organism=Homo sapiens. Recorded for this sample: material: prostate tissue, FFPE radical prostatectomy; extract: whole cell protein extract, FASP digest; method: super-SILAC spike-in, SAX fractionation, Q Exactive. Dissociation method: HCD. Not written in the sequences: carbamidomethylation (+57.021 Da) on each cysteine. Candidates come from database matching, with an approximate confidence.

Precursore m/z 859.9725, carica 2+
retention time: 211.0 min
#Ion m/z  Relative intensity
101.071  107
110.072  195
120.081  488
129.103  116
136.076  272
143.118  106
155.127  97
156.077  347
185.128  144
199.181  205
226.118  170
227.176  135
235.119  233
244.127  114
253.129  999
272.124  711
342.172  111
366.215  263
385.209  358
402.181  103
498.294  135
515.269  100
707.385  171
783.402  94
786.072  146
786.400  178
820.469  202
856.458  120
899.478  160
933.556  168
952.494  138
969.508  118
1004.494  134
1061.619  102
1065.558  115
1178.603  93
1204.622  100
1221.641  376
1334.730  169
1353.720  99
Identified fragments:
y1 +H	156.077
y2 +P	253.129
y3 +L	366.215
y6 +NNL	707.385
y7 +L	820.469
y8 +L	933.556
y9 +Q	1061.619
y10 +C	1221.641
y11 +L	1334.730
b3 +DGV	272.124
b4 +L	385.209
b5 +L	498.294
b8 +CQL	899.478
b12	1353.720
y2-H2O	235.119
y10-NH3	1204.622
a3	244.127
int. LL-CO	199.181
int. LL	227.176
int. LCQ	402.181
int. LLCQ	515.269
Imm-Q	101.071
Imm-H	110.072
Suggested sequence: DGVLLCQLLNNLLPH 99%
Calculated mass: 1717.9185 Da | Mass error: +6.9 ppm | Backbone bonds with an ion: 10 of 14 | From protein: Proto-oncogene vav (VAV1, P15498) | Stretches of unproven order: D1-V3, N10-L12